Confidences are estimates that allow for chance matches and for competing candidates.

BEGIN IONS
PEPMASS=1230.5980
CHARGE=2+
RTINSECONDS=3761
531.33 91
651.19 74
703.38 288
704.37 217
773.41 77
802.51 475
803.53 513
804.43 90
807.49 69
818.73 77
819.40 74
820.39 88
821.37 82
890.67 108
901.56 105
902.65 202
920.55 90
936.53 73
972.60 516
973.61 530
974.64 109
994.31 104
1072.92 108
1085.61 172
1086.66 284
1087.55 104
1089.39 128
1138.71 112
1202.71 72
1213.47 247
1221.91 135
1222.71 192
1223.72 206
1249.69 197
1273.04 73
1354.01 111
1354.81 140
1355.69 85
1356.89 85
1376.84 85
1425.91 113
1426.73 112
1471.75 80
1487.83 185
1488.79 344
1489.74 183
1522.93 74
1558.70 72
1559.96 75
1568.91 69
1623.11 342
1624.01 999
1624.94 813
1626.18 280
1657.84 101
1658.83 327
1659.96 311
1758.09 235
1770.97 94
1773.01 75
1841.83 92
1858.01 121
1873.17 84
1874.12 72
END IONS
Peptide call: GQSSNDTFPTAMHIAVVTAIN[Deamidated]ER (prob. 0.25); alternatively something else (prob. 0.75)
Precursor neutral mass: 2459.181 Da
Assignments:
- 803.53: y7
- 804.43: y7 isotope
- 819.40: b8-H2O
- 820.39: b8-NH3
- 902.65: y8
- 936.53: y17^2
- 973.61: y9
- 974.64: y9 isotope
- 994.31: y18^2
- 1085.61: y20-H2O^2
- 1086.66: y10
- 1087.55: y10 isotope
- 1221.91: p-H2O^2
- 1223.72: y11
- 1354.81: y12
- 1355.69: y12 isotope
- 1425.91: y13
- 1426.73: y13 isotope
- 1487.83: b14
- 1558.70: b15
- 1624.01: y15
- 1624.94: y15 isotope
- 1657.84: b16
- 1770.97: y16
- 1858.01: b18

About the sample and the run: Source species: Cutibacterium granulosum DSM 20700. The enzyme used for digestion was trypsin. Instrument = Orbitrap Fusion Lumos; fragmentation = CID. Fragment m/z values are accurate only to about 0.5.